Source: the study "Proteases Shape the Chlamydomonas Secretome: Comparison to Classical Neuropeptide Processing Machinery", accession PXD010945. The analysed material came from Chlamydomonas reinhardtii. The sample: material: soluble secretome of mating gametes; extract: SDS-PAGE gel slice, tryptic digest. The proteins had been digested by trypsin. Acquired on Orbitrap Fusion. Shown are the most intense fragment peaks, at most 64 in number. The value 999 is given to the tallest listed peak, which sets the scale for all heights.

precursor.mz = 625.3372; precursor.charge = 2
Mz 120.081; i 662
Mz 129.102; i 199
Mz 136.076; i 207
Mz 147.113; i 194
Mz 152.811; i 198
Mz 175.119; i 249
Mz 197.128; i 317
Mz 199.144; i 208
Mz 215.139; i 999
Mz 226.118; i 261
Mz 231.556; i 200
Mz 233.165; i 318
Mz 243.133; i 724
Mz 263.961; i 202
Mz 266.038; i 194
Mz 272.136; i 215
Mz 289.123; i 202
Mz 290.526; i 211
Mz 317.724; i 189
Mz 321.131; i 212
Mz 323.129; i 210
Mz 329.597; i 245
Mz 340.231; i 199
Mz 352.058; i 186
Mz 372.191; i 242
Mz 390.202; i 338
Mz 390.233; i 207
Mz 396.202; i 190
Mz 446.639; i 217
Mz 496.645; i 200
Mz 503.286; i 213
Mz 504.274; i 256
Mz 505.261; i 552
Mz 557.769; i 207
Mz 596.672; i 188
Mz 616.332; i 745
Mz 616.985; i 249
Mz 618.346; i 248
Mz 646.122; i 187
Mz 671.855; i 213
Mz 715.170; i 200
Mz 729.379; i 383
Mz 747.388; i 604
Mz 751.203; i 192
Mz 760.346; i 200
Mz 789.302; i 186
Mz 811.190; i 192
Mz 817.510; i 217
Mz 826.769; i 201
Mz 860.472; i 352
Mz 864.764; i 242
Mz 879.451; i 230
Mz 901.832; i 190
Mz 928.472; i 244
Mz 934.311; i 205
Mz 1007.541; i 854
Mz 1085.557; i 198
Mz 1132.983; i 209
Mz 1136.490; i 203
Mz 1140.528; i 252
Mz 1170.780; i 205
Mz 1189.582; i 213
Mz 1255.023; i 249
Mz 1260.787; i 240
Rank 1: ELFLEIDKDK
Match confidence: 0.99
Error: -0.3 ppm
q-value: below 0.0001
Protein match: Uncharacterized protein (CHLRE_17g705000v5, A8IPQ9)
Protein positions: 479-488
Species: Chlamydomonas reinhardtii
Measured neutral mass: 1248.660 Da
Residues the ladder does not order: E1-L2, K8-D9
Assignments:
147.113,y1
390.233,y3
505.261,y4
618.346,y5
747.388,y6
860.472,y7
1007.541,y8
504.274,y8²⁺
243.133,b2
390.202,b3
503.286,b4
129.102,y1-H2O
729.379,y6-H2O
372.191,b3-H2O
1085.557,b9-H2O
215.139,a2
616.332,prec-H2O²⁺
120.081,F immonium